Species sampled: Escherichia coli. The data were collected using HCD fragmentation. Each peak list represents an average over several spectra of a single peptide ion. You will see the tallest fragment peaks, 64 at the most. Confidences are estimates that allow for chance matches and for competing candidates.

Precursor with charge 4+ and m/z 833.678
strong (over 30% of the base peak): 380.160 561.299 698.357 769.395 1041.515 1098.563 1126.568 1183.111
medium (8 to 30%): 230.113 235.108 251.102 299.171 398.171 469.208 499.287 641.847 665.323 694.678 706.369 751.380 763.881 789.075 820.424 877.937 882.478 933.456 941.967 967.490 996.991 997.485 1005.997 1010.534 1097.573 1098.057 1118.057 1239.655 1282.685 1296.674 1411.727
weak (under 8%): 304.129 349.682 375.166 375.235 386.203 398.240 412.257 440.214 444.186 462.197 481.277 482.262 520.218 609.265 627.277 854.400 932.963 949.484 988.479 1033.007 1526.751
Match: FSYASALNLLGLAQQDLDEGKSQIAHGETVR - very high
Modifications: none
Bonds covered: 24 of 30
Protein's organism: Escherichia coli
Assigned peaks: 1126.568 -> y21 2+ | 1041.515 -> y19 2+ | 1183.111 -> y22 2+ | 769.395 -> y7 | 380.160 -> b3-H2O | 698.357 -> y6 | 1098.563 -> y20 2+ M+1 | 561.299 -> y5 | 997.485 -> y18-NH3 2+ | 877.937 -> y16 2+ | 235.108 -> b2 | 1097.573 -> y10 | 941.967 -> y17 2+ | 933.456 -> y17-NH3 2+ | 1005.997 -> y18 2+ | 820.424 -> y15 2+ | 1098.057 -> y20 2+ | 398.171 -> b3 | 763.881 -> y14 2+ | 789.075 -> y22 3+ | 751.380 -> y21 3+ | 706.369 -> y13 2+ | 882.478 -> y8 | 1411.727 -> y13 | 299.171 -> int. ALN | 967.490 -> b9 | 1296.674 -> y24 2+ | 1282.685 -> y12 | 1239.655 -> y23 2+ | 694.678 -> y19 3+ | 1010.534 -> y9 | 251.102 -> int. SY | 641.847 -> y12 2+ | 996.991 -> y18-H2O 2+ | 230.113 -> int. ASA | 469.208 -> b4 | 386.203 -> int. SALN | 375.235 -> y3 | 854.400 -> b8 | 1033.007 -> y19-NH3 2+ | 412.257 -> int. ALNL | 609.265 -> b6-H2O | 1526.751 -> y14 | 932.963 -> y17-H2O 2+ | 398.240 -> int. NLLG | 949.484 -> b9-H2O | 349.682 -> y6 2+ | 627.277 -> b6